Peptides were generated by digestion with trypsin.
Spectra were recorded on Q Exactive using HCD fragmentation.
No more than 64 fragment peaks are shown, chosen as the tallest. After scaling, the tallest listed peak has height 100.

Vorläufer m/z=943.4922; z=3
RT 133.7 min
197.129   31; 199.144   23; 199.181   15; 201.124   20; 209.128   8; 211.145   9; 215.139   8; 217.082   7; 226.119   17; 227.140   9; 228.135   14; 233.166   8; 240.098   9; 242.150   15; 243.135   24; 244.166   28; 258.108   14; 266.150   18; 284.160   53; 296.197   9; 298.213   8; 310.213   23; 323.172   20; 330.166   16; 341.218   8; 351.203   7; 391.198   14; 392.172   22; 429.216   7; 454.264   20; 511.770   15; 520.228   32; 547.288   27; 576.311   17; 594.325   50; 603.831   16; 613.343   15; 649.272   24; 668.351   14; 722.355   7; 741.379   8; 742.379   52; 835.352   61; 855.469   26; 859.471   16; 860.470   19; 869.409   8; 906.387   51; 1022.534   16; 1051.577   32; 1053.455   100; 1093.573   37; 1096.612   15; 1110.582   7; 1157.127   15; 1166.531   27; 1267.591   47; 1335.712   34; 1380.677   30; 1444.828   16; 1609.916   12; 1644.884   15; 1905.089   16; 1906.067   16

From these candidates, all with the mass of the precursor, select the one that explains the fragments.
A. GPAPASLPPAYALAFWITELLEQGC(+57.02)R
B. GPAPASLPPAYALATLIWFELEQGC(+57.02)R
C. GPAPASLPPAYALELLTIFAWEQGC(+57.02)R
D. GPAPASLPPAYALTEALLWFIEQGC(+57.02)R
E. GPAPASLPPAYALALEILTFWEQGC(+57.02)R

Answer: C (GPAPASLPPAYALELLTIFAWEQGC(+57.02)R). Matched ions (b and y): 9 for A, 9 for B, 15 for C, 9 for D and 10 for E.

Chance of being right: 95%
Annotated peaks: 197.129 (internal LT-H2O) | 201.124 (internal SL) | 211.145 (internal LP) | 215.139 (internal LT) | 226.119 (b3) | 240.098 (internal EQ-H2O) | 243.135 (internal LE) | 258.108 (internal EQ) | 266.150 (internal PAP) | 323.172 (b4) | 392.172 (y3) | 429.216 (internal PPAY) | 520.228 (y4) | 576.311 (b7-H2O) | 594.325 (b7) | 649.272 (y5) | 835.352 (y6) | 859.471 (b10) | 906.387 (y7) | 1022.534 (b11) | 1053.455 (y8) | 1093.573 (b12) | 1166.531 (y9) | 1267.591 (y10) | 1380.677 (y11) | 1644.884 (b17-H2O)